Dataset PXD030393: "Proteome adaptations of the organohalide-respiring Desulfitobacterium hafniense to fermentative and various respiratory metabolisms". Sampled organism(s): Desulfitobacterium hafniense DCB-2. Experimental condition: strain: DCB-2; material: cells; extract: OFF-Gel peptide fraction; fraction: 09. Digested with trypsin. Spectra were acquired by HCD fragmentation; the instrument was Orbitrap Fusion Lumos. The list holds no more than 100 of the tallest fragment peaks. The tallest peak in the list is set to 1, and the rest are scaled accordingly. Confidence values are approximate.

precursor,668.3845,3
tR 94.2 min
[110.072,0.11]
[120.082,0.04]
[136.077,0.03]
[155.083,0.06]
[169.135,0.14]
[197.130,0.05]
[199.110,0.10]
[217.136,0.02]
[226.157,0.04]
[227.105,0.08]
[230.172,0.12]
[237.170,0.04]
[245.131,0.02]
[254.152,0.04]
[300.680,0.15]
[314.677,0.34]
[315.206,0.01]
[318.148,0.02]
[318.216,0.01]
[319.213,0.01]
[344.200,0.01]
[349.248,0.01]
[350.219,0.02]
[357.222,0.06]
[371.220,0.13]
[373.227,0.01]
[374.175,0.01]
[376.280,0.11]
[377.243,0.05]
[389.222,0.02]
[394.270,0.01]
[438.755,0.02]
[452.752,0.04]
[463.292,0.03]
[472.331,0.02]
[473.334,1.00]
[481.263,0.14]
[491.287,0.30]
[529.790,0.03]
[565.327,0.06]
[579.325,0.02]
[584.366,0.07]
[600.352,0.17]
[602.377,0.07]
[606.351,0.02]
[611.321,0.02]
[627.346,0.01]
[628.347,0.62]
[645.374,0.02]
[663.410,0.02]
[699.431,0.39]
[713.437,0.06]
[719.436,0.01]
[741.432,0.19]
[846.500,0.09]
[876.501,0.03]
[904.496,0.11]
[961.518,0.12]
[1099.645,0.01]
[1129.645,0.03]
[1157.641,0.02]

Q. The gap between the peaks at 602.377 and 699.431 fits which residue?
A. The residue mass of proline (P) is 97.053, which matches the gap of 97.054.

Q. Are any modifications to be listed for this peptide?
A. Yes, the peptide has a TMT 6/10/11-plex tag on the N-terminus and a TMT 6/10/11-plex tag on K13.

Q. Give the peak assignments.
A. y1 +K(tmt) 376.28 | y2 +P 473.33 | y2^2 237.17 | y3 +E 602.38 | y4 +P 699.43 | y4^2 350.22 | y5 +F 846.50 | y8 +GPV 1099.65 | b1 +(tmt)-F 377.24 | b2 +N 491.29 | b3 +H 628.35 | b3^2 314.68 | b4 +L 741.43 | b4^2 371.22 | b5 +Y 904.50 | b5^2 452.75 | b6 +G 961.52 | b6^2 481.26 | b7^2 +P 529.79 | b8 +V 1157.64 | b8^2 579.33 | y3-H2O 584.37 | b3-NH3 611.32 | a1 349.25 | a2 463.29 | a3 600.35 | a4 713.44 | a5 876.50 | a8 1129.65 | internal GP 155.08 | internal PV-CO 169.14 | internal PV 197.13 | internal PE-CO 199.11 | internal FP-CO 217.14 | internal PE 227.11 | internal FP 245.13 | internal GPV 254.15 | internal YGP 318.15 | internal PVF 344.20 | internal FPE 374.18 | imm. H 110.07 | imm. F 120.08 | imm. Y 136.08 | tag ion 230.17

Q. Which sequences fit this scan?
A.
  (tmt)-FNHLYGPVFPEPK(tmt) (high, 99%)

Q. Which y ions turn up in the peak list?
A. y1, y2, y3, y4, y5 and y8.

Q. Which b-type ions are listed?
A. b1, b2, b3, b4, b5, b6, b7 and b8.